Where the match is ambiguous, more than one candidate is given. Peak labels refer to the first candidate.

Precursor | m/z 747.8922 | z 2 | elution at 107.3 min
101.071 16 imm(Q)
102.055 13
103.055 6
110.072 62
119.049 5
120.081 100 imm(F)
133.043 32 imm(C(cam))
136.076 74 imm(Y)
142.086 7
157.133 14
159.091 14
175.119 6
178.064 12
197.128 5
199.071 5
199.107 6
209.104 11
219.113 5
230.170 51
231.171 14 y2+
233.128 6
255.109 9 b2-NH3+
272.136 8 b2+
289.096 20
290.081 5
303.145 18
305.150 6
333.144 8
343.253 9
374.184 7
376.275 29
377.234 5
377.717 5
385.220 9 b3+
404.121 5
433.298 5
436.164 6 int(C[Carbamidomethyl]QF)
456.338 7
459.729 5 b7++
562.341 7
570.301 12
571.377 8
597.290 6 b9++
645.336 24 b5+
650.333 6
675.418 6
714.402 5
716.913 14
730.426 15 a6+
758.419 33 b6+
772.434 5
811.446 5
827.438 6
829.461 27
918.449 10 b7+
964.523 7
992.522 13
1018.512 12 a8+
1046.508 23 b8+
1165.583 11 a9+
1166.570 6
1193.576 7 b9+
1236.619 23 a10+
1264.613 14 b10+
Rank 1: DRLPYIC[Carbamidomethyl]QFAIV - confident, 99%
Mass error: -0.1 ppm; Matched intensity: 48%; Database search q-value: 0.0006; Source protein: C-type lectin domain family 3 member B (CLEC3B, A0A8C0N269); Organism: Canis lupus; Measured neutral mass: 1493.770 Da; Residues the ladder does not order: D1-R2, P4-Y5, I11-V12

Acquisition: Taxon: Canis lupus familiaris. Protease for the digest: trypsin. The mass spectrometer was Q Exactive Plus.